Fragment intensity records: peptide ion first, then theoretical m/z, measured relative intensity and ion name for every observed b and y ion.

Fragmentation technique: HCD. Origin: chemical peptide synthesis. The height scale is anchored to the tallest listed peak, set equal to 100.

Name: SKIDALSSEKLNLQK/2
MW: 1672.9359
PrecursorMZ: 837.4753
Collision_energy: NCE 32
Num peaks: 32
147.113 17 y1+
216.134 99 b2+
275.171 19 y2+
329.218 44 b3+
388.255 18 y3+
444.245 44 b4+
502.298 31 y4+
515.282 39 b5+
615.382 26 y5+
615.856 13 y11++
628.366 45 b6+
643.851 4 b12++
673.370 27 y12++
700.393 6 b13++
715.398 9 b7+
729.912 38 y13++
743.477 21 y6+
764.422 10 b14++
793.959 9 y14++
802.430 5 b8+
872.520 16 y7+
931.473 10 b9+
959.552 36 y8+
1046.584 100 y9+
1059.568 10 b10+
1159.668 41 y10+
1172.652 11 b11+
1230.705 38 y11+
1286.695 14 b12+
1345.732 62 y12+
1399.779 15 b13+
1458.816 25 y13+

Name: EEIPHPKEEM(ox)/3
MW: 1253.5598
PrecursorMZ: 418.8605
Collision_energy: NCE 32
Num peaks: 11
259.092 3 b2+
295.096 2 y2+
325.147 3 y5++
393.676 26 y6++
424.138 3 y3+
442.203 24 y7++
498.745 2 y8++
552.233 7 y4+
649.286 100 y5+
786.345 6 y6+
883.398 3 y7+

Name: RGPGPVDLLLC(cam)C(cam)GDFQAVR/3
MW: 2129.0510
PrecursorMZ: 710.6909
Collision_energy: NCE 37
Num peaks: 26
175.119 24 y1+
214.130 1 b2+
233.132 4 b5++
274.187 5 y2+
282.666 2 b6++
340.180 8 b7++
345.224 13 y3+
368.204 7 b4+
396.722 6 b8++
453.264 3 b9++
473.283 9 y4+
476.719 1 y8++
509.806 1 b10++
556.734 3 y9++
564.325 5 b6+
620.352 39 y5+
679.352 100 b7+
735.378 9 y6+
792.436 83 b8+
905.520 53 b9+
952.431 40 y8+
1018.604 19 b10+
1112.461 44 y9+
1178.635 2 b11+
1225.545 17 y10+
1338.629 2 y11+

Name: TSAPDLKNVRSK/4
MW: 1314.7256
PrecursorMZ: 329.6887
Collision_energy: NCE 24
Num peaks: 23
147.113 4 y1+
189.087 5 b2+
234.145 1 y2+
245.161 1 y4++
260.124 2 b3+
282.184 45 y7+++
302.182 5 y5++
320.526 1 y8+++
352.877 85 y9+++
366.230 14 y6++
376.556 16 y10+++
390.246 2 y3+
405.567 4 y11+++
422.772 17 y7++
472.204 1 b5+
480.285 18 y8++
489.314 2 y4+
528.812 100 y9++
564.330 3 y10++
603.357 10 y5+
731.452 4 y6+
844.536 2 y7+
959.563 1 y8+

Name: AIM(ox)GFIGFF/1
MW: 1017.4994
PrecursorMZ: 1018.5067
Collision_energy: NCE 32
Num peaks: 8
166.086 17 y1+
185.128 43 b2+
313.155 29 y2+
332.164 89 b3+
389.185 100 b4+
483.260 9 y4+
536.254 82 b5+
649.338 7 b6+

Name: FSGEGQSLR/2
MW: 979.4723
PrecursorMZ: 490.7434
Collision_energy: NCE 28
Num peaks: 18
175.119 5 y1+
235.108 29 b2+
280.661 1 y5++
288.203 2 y2+
292.129 2 b3+
345.182 1 y6++
373.693 2 y7++
375.235 10 y3+
417.209 6 y8++
421.172 4 b4+
478.193 1 b5+
503.294 5 y4+
560.315 45 y5+
606.252 1 b6+
689.358 12 y6+
746.379 100 y7+
806.368 1 b8+
833.411 62 y8+

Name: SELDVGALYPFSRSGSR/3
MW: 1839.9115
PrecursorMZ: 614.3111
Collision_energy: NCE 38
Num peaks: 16
175.119 53 y1+
217.082 74 b2+
330.166 11 b3+
445.193 11 b4+
447.233 24 y8++
528.765 20 y9++
585.307 10 y10++
620.825 20 y11++
649.336 100 y12++
649.338 100 y6+
698.870 60 y13++
718.364 26 b13++
756.384 35 y14++
812.926 29 y15++
877.447 17 y16++
893.459 10 y8+

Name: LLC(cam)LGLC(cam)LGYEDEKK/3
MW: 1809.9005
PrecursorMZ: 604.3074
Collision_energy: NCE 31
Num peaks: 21
147.113 93 y1+
227.175 76 b2+
275.208 20 y2+
387.206 32 b3+
404.250 9 y3+
434.706 12 y7++
491.248 10 y8++
500.290 8 b4+
519.277 12 y4+
557.312 19 b5+
648.320 25 y5+
656.316 47 y11++
670.396 15 b6+
712.858 43 y12++
792.873 100 y13++
811.383 23 y6+
849.415 36 y14++
868.405 85 y7+
981.489 45 y8+
1141.519 32 y9+
1311.625 28 y11+

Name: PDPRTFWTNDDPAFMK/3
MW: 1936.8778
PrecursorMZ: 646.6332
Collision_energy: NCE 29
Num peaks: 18
104.051 4 immonium M
147.113 18 y1+
213.087 31 b2+
278.153 12 y2+
425.222 4 y3+
450.722 4 b7++
501.246 6 b8++
593.312 77 y5+
615.781 4 b10++
673.294 14 b11++
708.339 10 y6+
714.357 15 b6+
823.365 14 y7+
863.406 100 y14++
900.436 13 b7+
920.920 4 y15++
937.408 28 y8+
1038.456 17 y9+

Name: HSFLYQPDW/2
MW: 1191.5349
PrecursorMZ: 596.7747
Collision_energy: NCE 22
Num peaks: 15
205.097 20 y1+
225.098 2 b2+
320.124 7 y2+
324.661 2 b5++
372.167 2 b3+
388.690 5 b6++
417.177 98 y3+
485.251 11 b4+
494.730 1 b8++
545.235 5 y4+
648.314 18 b5+
708.299 1 y5+
776.373 100 b6+
873.425 1 b7+
988.452 29 b8+

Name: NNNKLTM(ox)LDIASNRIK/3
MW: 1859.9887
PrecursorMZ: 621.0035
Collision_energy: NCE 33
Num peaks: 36
147.113 10 y1+
229.093 18 b2+
260.197 2 y2+
265.674 1 y4++
309.190 5 y5++
343.136 5 b3+
343.185 1 b6++
344.709 13 y6++
401.251 17 y7++
416.298 3 y3+
416.703 8 b7++
458.764 6 y8++
471.231 3 b4+
473.245 2 b8++
515.306 5 y9++
530.341 10 y4+
530.758 14 b9++
584.315 10 b5+
587.300 1 b10++
588.824 7 y10++
617.373 64 y5+
639.348 10 y11++
685.363 9 b6+
688.410 100 y6+
695.890 12 y12++
759.937 7 y13++
801.494 40 y7+
816.959 7 y14++
832.398 14 b7+
873.980 3 y15++
916.521 35 y8+
945.482 2 b8+
1029.605 12 y9+
1060.509 15 b9+
1176.641 1 y10+
1277.688 2 y11+

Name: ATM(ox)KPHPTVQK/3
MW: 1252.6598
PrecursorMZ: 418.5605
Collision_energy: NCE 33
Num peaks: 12
147.113 62 y1+
173.092 29 b2+
275.171 25 y2+
286.674 61 y5++
374.240 22 y3+
403.730 25 y7++
475.287 38 y4+
541.295 18 y9++
572.340 100 y5+
591.819 14 y10++
682.334 17 b6+
806.452 71 y7+